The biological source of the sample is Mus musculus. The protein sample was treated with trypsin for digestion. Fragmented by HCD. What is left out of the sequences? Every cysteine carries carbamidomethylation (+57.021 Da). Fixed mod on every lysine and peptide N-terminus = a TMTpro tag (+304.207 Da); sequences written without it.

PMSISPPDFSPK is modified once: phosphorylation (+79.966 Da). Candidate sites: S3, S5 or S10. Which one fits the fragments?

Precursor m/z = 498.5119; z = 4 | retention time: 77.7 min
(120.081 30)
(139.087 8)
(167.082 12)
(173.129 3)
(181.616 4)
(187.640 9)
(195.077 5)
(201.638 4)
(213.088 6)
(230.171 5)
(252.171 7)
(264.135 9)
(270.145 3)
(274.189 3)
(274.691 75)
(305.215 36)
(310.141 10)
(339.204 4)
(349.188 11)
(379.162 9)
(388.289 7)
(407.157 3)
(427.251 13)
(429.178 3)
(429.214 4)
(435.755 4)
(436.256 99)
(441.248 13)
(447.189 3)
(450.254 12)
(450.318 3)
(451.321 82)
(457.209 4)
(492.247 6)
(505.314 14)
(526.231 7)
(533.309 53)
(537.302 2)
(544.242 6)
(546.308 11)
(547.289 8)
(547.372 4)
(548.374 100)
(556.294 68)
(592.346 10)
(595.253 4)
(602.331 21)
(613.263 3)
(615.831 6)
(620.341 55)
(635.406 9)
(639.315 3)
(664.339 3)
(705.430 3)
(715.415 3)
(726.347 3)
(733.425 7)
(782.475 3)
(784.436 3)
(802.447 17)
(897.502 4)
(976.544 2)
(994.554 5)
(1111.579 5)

Modification at S5 explains b3 at 620.341 and b4 at 733.425; modification at S3 does not. The site that agrees with y7++ at 546.308, y3 at 635.406 and y6 at 994.554 is S5 and not S10. It is on S5, making the peptide PMSIS[Phospho]PPDFSPK.

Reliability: 99%
Fragment assignments:
  451.321 y1
  548.374 y2
  274.691 y2++
  635.406 y3
  782.475 y4
  897.502 y5
  994.554 y6
  546.308 y7++
  533.309 b2
  620.341 b3
  733.425 b4
  976.544 y6-H2O
  537.302 y7-H2O++
  602.331 b3-H2O
  715.415 b4-H2O
  802.447 b5-H3PO4
  1111.579 b8-H3PO4
  505.314 a2
  592.346 a3
  705.430 a4
  213.088 PD internal
  310.141 PPD internal
  447.189 PDFS internal
  457.209 PPDF internal
  544.242 PPDFS internal
  120.081 imm(F)
  305.215 cleaved tag